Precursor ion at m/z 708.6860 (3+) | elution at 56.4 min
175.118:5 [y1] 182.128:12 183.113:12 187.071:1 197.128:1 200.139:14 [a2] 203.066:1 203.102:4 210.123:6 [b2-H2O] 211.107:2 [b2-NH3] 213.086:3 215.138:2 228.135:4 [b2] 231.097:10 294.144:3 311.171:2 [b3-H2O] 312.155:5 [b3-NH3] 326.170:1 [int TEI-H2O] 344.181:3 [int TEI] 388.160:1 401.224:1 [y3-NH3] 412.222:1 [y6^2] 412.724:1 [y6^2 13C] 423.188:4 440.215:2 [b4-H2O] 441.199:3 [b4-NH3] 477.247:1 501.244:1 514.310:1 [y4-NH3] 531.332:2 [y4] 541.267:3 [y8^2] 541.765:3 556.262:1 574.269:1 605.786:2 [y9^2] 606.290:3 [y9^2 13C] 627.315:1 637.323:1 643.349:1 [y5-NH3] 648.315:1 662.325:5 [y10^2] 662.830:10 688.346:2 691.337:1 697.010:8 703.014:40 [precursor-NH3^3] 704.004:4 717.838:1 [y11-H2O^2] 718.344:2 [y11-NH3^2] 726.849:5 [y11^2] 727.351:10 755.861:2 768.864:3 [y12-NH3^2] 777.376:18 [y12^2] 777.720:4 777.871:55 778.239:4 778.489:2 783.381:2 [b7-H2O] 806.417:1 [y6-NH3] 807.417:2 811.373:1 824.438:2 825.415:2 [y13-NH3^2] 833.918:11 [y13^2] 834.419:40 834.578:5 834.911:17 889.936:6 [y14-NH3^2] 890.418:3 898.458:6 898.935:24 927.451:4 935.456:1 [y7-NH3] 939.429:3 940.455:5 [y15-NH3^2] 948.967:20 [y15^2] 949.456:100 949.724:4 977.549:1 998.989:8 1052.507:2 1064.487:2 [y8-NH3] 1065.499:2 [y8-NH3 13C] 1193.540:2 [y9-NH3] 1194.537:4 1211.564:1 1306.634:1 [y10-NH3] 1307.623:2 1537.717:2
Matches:
#1 QVTEITEIEEEYEISRR - 0.99
Modifications: none; Molecular formula: C90H146N24O35; Monoisotopic mass: 2123.0382 Da; Precursor error: -1.0 ppm; Explained intensity: 33%; Backbone bonds with an ion: 10 of 16; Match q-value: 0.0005; Organism: Mus musculus; Neutral mass: 2123.036 Da; Order not shown by the fragments: Q1-V2, T3-E4, Y12-E13, I14-R16

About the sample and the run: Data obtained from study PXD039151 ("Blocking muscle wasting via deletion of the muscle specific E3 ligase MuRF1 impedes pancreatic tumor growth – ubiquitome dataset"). Sample: Mus musculus. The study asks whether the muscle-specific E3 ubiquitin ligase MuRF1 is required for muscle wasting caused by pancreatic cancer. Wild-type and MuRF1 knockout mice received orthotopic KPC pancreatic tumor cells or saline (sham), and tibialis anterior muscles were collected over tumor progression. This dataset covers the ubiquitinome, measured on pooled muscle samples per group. For digestion, trypsin was used. Peptides were fragmented with HCD and the spectra were recorded on Orbitrap Fusion Lumos.